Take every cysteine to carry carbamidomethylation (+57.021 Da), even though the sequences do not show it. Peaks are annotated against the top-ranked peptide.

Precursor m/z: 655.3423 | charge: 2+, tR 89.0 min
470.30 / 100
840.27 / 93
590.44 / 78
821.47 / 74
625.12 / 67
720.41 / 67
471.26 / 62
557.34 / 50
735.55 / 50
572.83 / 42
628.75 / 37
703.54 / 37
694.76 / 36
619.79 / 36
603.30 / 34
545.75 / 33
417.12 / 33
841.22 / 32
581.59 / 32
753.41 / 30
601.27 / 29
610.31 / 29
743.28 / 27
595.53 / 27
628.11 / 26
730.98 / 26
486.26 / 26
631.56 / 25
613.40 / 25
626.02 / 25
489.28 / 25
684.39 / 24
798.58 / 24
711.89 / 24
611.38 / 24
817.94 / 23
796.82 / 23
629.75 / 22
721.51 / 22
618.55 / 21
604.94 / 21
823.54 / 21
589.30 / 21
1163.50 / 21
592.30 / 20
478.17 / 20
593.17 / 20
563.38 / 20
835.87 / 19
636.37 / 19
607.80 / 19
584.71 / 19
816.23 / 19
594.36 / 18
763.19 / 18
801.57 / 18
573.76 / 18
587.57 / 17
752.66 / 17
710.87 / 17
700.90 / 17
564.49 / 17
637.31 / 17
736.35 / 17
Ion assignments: {"470.30": "y4", "557.34": "y5 +S", "720.41": "y6 +Y", "821.47": "y7 +T", "590.44": "y10²⁺ +ATW", "489.28": "b4", "753.41": "b6 +TY", "840.27": "b7 +S", "1163.50": "b10 +PLL", "721.51": "y6 M+1", "841.22": "b7 M+1"}
Interpretation: [Carbamyl]-SATWTYSPLLK, 80%

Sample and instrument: The biological source of the sample is Homo sapiens. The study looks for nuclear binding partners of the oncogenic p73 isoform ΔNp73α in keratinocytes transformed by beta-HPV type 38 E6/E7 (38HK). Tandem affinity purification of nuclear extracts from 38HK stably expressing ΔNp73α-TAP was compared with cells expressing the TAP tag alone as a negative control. Sample details: strain: 38HK (HPV38 E6/E7-transformed keratinocytes); material: nuclear protein extract; extract: tandem affinity purification (IgG then calmodulin). The peptides come from proteins digested with trypsin. The spectra come from LTQ Orbitrap Elite, and fragmentation was by CID. MS2 resolution: low (0.5 m/z tolerance).